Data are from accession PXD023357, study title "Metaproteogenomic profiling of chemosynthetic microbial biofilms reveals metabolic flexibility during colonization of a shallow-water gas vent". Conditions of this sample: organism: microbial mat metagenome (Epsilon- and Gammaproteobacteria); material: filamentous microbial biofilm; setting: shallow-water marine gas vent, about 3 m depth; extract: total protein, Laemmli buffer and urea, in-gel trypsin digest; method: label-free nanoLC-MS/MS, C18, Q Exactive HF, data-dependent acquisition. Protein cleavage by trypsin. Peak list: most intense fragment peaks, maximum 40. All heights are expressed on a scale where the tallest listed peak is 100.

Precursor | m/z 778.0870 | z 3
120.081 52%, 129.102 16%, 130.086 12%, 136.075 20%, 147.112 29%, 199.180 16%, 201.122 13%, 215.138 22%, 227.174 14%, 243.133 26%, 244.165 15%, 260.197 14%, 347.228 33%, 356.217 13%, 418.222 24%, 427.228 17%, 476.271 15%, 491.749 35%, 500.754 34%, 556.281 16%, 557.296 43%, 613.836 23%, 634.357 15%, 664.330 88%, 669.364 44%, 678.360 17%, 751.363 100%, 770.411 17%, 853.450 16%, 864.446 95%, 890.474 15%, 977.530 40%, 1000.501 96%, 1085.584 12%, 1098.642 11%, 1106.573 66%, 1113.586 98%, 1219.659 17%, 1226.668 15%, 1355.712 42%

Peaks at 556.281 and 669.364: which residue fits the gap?
Gap: 113.083 | Match: leucine or isoleucine (L/I) | Residue mass: 113.084

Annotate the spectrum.
129.102 = y1-H2O, 130.086 = y1-NH3, 147.112 = y1, 199.180 = LI-CO internal, 201.122 = IS internal, 215.138 = IT internal, 227.174 = LI internal, 243.133 = EL internal, 260.197 = y2, 347.228 = y3, 356.217 = ELI internal, 427.228 = b8-H2O++, 476.271 = y4, 491.749 = b9-H2O++, 500.754 = b9++, 556.281 = b5, 557.296 = b10++, 613.836 = b11++, 664.330 = y6, 669.364 = b6, 678.360 = b12++, 751.363 = y7, 770.411 = b7, 853.450 = b8-H2O, 864.446 = y8, 977.530 = y9, 1000.501 = b9, 1085.584 = a10, 1106.573 = y10, 1113.586 = b10, 1219.659 = y11, 1226.668 = b11, 1355.712 = b12

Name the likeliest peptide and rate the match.
ARQEAITTELIEIISGMESLK (very strong)

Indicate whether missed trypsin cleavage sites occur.
1; cleavage was missed after R2.